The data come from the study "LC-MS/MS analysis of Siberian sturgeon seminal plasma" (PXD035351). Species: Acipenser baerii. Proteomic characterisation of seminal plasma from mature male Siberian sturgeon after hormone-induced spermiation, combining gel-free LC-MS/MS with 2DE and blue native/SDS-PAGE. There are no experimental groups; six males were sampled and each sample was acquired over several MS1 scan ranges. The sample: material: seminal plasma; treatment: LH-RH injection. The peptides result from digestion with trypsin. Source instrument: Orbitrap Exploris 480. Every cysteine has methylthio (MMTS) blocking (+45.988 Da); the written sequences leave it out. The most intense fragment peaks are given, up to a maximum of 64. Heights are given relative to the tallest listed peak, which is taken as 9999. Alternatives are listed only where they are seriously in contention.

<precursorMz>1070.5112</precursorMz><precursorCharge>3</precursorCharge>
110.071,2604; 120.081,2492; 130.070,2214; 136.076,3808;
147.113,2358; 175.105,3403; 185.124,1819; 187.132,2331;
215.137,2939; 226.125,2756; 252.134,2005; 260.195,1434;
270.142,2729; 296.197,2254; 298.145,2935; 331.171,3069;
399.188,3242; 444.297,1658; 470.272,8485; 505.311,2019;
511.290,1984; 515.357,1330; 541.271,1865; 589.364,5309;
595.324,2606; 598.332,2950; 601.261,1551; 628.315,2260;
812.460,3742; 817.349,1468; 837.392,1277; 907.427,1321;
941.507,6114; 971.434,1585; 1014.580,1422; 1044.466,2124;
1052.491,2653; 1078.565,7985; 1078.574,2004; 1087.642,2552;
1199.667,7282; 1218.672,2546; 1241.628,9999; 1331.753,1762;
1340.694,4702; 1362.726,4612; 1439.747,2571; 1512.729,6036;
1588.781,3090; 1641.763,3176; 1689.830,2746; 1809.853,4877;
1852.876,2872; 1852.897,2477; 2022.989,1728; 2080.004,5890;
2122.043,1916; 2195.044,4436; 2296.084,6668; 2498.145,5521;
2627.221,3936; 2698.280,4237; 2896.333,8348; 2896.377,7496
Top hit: LTVPTAEW(+15.99)TDGGIYTCVVYHETIQPPTR (leaning); alternatively LTVP(+15.99)TAEWTDGGIYTCVVYHETIQPPTR (doubtful)
The fragments leave the site open.
Observed mass: 3208.512 Da
Ion assignments, taking the likeliest candidate: 110.071 is immonium H, 136.076 is immonium Y, 215.137 is b2, 296.197 is b3-H2O, 399.188 is internal-PTAE, 470.272 is y4, 598.332 is y5, 601.261 is internal-PTAEW(+15.99), 812.460 is y7, 941.507 is y8, 1078.565 is y9, 1241.628 is y10, 1340.694 is y11, 1439.747 is y12, 1588.781 is y13, 1689.830 is y14, 1852.876 is y15, 2022.989 is y17, 2080.004 is y18, 2195.044 is y19, 2296.084 is y20, 2498.145 is y21, 2627.221 is y22, 2698.280 is y23, 2896.333 is y25